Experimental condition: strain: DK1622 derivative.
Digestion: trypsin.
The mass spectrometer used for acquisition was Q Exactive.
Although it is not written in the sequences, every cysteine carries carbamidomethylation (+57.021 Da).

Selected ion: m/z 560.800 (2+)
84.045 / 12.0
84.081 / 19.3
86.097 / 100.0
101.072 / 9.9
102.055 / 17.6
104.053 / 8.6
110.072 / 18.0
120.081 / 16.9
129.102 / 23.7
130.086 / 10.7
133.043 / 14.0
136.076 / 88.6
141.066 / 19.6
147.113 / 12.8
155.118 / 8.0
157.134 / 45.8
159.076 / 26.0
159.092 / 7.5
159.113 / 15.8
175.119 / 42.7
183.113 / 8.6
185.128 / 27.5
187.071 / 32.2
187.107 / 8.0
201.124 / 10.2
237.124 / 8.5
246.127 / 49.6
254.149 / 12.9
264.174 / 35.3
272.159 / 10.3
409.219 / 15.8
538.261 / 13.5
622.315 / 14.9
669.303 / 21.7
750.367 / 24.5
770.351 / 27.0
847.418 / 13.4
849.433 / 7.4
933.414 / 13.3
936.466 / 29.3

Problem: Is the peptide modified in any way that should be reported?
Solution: None to report.

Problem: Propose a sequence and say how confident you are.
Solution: ALSVQYFHR (very high)

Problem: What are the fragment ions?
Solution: 84.05 -> immonium Q-NH3, 86.10 -> immonium L/I, 101.07 -> immonium Q, 110.07 -> immonium H, 120.08 -> immonium F, 136.08 -> immonium Y, 157.13 -> a2, 159.11 -> internal SV-CO, 175.12 -> y1, 183.11 -> internal LS-H2O, 185.13 -> b2, 187.11 -> internal SV, 201.12 -> internal LS, 254.15 -> b3-H2O, 272.16 -> b3, 622.32 -> y4, 750.37 -> y5, 849.43 -> y6, 936.47 -> y7
Likely also present: GEYTMEFSR [z=2] - 187.07 -> b2, 409.22 -> y3, 538.26 -> y4, 669.30 -> y5, 770.35 -> y6, 933.41 -> y7